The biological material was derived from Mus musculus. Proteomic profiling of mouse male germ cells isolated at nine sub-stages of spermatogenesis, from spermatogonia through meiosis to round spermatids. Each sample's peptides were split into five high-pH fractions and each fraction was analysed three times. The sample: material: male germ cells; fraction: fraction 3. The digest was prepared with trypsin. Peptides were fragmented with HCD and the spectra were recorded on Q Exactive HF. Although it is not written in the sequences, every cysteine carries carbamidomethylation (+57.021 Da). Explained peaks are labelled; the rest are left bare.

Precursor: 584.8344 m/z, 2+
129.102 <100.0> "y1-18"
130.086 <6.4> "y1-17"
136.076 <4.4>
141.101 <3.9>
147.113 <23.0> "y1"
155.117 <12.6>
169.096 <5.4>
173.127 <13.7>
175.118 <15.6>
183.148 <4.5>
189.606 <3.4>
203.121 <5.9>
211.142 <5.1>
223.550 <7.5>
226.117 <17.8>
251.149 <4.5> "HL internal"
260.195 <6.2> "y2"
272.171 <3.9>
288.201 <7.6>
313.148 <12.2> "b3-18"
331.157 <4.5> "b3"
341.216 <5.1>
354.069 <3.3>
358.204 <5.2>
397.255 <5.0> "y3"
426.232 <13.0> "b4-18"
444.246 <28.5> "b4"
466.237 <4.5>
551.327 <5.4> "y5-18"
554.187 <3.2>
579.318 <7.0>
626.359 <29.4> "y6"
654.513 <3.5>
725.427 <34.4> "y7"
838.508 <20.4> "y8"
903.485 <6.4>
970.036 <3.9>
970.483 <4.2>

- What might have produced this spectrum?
  SDKLVGTAHLK
Estimated probability: 99%